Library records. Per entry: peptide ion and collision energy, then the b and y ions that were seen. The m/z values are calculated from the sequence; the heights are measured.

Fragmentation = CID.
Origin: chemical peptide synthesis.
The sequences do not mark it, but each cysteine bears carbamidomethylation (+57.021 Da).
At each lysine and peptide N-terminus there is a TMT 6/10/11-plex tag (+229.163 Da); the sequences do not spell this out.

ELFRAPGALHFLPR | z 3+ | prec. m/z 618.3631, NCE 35
175.119 / 1 = y1
272.172 / 11 = y2
335.195 / 13 = y5++
359.213 / 16 = b1
385.256 / 10 = y3
388.237 / 60 = b4++
391.737 / 3 = y6++
423.755 / 16 = b5++
427.256 / 3 = y7++
455.767 / 2 = y8++
472.297 / 22 = b2
500.793 / 3 = b7++
504.293 / 23 = y9++
532.324 / 33 = y4
536.311 / 14 = b8++
539.811 / 10 = y10++
592.853 / 29 = b9++
661.383 / 47 = b10++
669.383 / 27 = y5
691.396 / 10 = y12++
734.917 / 88 = b11++
747.938 / 37 = y13++
775.466 / 2 = b4
782.467 / 14 = y6
791.459 / 100 = b12++
839.985 / 8 = b13++
846.503 / 1 = b5
853.504 / 5 = y7
910.526 / 7 = y8
1007.578 / 26 = y9
1071.615 / 2 = b8
1078.616 / 18 = y10
1184.699 / 5 = b9

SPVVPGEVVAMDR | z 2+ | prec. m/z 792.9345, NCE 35
290.146 / 2 = y2
317.202 / 31 = b1
414.255 / 1 = b2
487.242 / 1 = y9++
492.223 / 3 = y4
513.323 / 35 = b3
591.292 / 3 = y5
612.392 / 57 = b4
690.360 / 15 = y6
766.466 / 2 = b6
819.403 / 1 = y7
876.424 / 4 = y8
895.509 / 12 = b7
973.477 / 100 = y9
994.577 / 7 = b8
1072.546 / 15 = y10
1093.646 / 6 = b9
1164.683 / 4 = b10
1171.614 / 3 = y11
1268.667 / 68 = y12
1295.723 / 1 = b11
1410.750 / 15 = b12

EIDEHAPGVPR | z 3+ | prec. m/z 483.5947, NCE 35
263.161 / 7 = y5++
272.172 / 3 = y2
298.679 / 2 = y6++
367.209 / 4 = y7++
427.216 / 87 = b5++
428.262 / 9 = y4
431.730 / 52 = y8++
462.735 / 92 = b6++
525.314 / 100 = y5
545.786 / 1 = y10++
587.324 / 44 = b3
589.306 / 3 = b9++
596.352 / 17 = y6
716.366 / 10 = b4
853.425 / 2 = b5
924.462 / 3 = b6

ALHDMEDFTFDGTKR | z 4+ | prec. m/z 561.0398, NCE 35
175.119 / 4 = y1
230.820 / 13 = y4+++
276.179 / 19 = b3++
301.207 / 8 = b1
317.216 / 1 = y3++
318.185 / 2 = y6+++
333.692 / 100 = b4++
345.727 / 57 = y4++
351.868 / 1 = y7+++
399.212 / 23 = b5++
400.891 / 3 = y8+++
403.240 / 10 = y5++
414.291 / 31 = b2
439.233 / 1 = y9+++
463.734 / 37 = b6++
476.774 / 14 = y6++
482.247 / 2 = y10+++
521.247 / 46 = b7++
525.927 / 9 = y11+++
527.298 / 31 = y7++
532.377 / 13 = y2
551.350 / 28 = b3
594.781 / 10 = b8++
600.832 / 59 = y8++
609.956 / 4 = y13+++
633.424 / 6 = y3
645.305 / 8 = b9++
647.651 / 3 = y14+++
658.346 / 80 = y9++
666.377 / 8 = b4
689.680 / 7 = b14+++
690.446 / 14 = y4
718.840 / 3 = b10++
722.867 / 78 = y10++
776.353 / 31 = b11++
788.387 / 42 = y11++
797.418 / 3 = b5
805.473 / 1 = y5
845.901 / 33 = y12++
926.460 / 1 = b6
1041.487 / 1 = b7

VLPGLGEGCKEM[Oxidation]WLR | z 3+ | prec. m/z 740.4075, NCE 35
329.239 / 33 = b1
442.323 / 67 = b2
662.839 / 67 = y8++
799.952 / 67 = b11++
889.450 / 100 = y13++
895.545 / 33 = b7
945.992 / 67 = y14++
1023.052 / 67 = b14++

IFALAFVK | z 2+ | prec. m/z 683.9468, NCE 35
343.254 / 53 = b1
376.276 / 62 = y1
403.771 / 1 = y5++
475.344 / 52 = y2
490.323 / 47 = b2
561.360 / 71 = b3
622.413 / 76 = y3
674.444 / 69 = b4
693.450 / 74 = y4
745.481 / 73 = b5
806.534 / 50 = y5
877.571 / 45 = y6
892.549 / 47 = b6
991.618 / 35 = b7
1024.639 / 100 = y7

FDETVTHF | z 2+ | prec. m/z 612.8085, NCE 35
303.145 / 33 = y2
377.239 / 2 = b1
404.193 / 18 = y3
492.266 / 23 = b2
503.261 / 2 = y4
530.269 / 85 = b7++
621.308 / 10 = b3
722.356 / 16 = b4
733.352 / 10 = y6
821.424 / 60 = b5
848.378 / 1 = y7
922.472 / 100 = b6
1059.531 / 1 = b7

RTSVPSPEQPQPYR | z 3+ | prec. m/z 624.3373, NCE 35
244.163 / 2 = b2++
287.679 / 6 = b3++
330.677 / 5 = y5++
337.213 / 9 = b4++
338.182 / 1 = y2
386.271 / 17 = b1
394.706 / 2 = y6++
429.256 / 20 = b6++
435.235 / 25 = y3
477.782 / 4 = b7++
507.754 / 29 = y8++
542.303 / 51 = b8++
551.270 / 12 = y9++
563.294 / 5 = y4
574.351 / 3 = b3
599.796 / 12 = y10++
606.333 / 68 = b9++
654.859 / 4 = b10++
660.346 / 100 = y5
673.419 / 22 = b4
718.888 / 24 = b11++
767.415 / 2 = b12++
770.472 / 4 = b5
788.405 / 26 = y6
848.946 / 12 = b13++
857.504 / 36 = b6
917.448 / 9 = y7
1014.500 / 22 = y8
1083.600 / 8 = b8
1101.532 / 5 = y9
1198.585 / 7 = y10
1211.658 / 6 = b9

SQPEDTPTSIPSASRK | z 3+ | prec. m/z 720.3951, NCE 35
317.202 / 8 = b1
376.276 / 6 = y1
437.769 / 21 = y6++
445.261 / 26 = b2
494.311 / 4 = y7++
537.827 / 5 = y8++
588.351 / 2 = y9++
619.409 / 2 = y3
636.877 / 15 = y10++
671.356 / 7 = b4
687.401 / 100 = y11++
690.446 / 2 = y4
744.915 / 12 = y12++
777.478 / 2 = y5
786.383 / 74 = b5
809.436 / 3 = y13++
857.962 / 66 = y14++
874.531 / 50 = y6
887.431 / 26 = b6
892.455 / 4 = b15++
921.992 / 5 = y15++
984.484 / 2 = b7
987.615 / 3 = y7
1074.647 / 2 = y8
1085.531 / 1 = b8
1172.563 / 4 = b9
1272.747 / 5 = y10
1285.647 / 5 = b10
1373.795 / 2 = y11

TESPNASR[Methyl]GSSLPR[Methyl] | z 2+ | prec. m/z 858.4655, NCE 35
286.187 / 4 = y2
331.218 / 5 = b1
399.271 / 2 = y3
460.260 / 18 = b2
486.303 / 2 = y4
543.791 / 2 = b8++
547.292 / 13 = b3
572.301 / 2 = b9++
573.336 / 3 = y5
585.323 / 8 = y11++
615.817 / 1 = b10++
628.839 / 100 = y12++
630.357 / 20 = y6
644.345 / 1 = b4
659.333 / 8 = b11++
693.360 / 5 = y13++
715.875 / 11 = b12++
758.388 / 8 = b5
764.402 / 11 = b13++
800.474 / 3 = y7
829.425 / 10 = b6
887.506 / 1 = y8
916.457 / 5 = b7
958.543 / 2 = y9
1086.574 / 10 = b8
1143.596 / 2 = b9
1169.639 / 3 = y11
1230.628 / 1 = b10
1256.671 / 5 = y12
1317.660 / 3 = b11
1385.713 / 2 = y13
1430.744 / 12 = b12
1527.797 / 6 = b13

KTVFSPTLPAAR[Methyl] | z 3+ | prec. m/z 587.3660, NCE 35
189.135 / 9 = y1
294.218 / 14 = b1++
331.209 / 21 = y3
344.742 / 46 = b2++
370.227 / 9 = y7++
394.276 / 100 = b3++
413.743 / 1 = y8++
428.262 / 34 = y4
467.810 / 79 = b4++
511.326 / 96 = b5++
541.346 / 10 = y5
559.852 / 4 = b6++
610.376 / 55 = b7++
642.393 / 12 = y6
666.918 / 72 = b8++
688.476 / 3 = b2
715.445 / 7 = b9++
739.446 / 58 = y7
750.963 / 31 = b10++
786.482 / 18 = b11++
787.544 / 18 = b3
826.478 / 27 = y8
934.613 / 7 = b4
973.547 / 37 = y9
1021.645 / 8 = b5
1072.615 / 4 = y10
1173.663 / 4 = y11
1332.829 / 2 = b8

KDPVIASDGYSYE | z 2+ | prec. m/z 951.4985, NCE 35
311.124 / 1 = y2
541.852 / 13 = b6++
585.368 / 3 = b7++
587.428 / 8 = b1
618.241 / 1 = y5
642.882 / 100 = b8++
671.393 / 31 = b9++
702.455 / 78 = b2
752.924 / 43 = b10++
796.440 / 40 = b11++
820.300 / 3 = y7
877.972 / 20 = b12++
891.337 / 5 = y8
898.576 / 14 = b4
1004.421 / 3 = y9
1011.660 / 19 = b5
1082.697 / 13 = b6
1169.729 / 4 = b7
1200.542 / 20 = y11
1284.756 / 9 = b8
1341.778 / 3 = b9
1504.841 / 3 = b10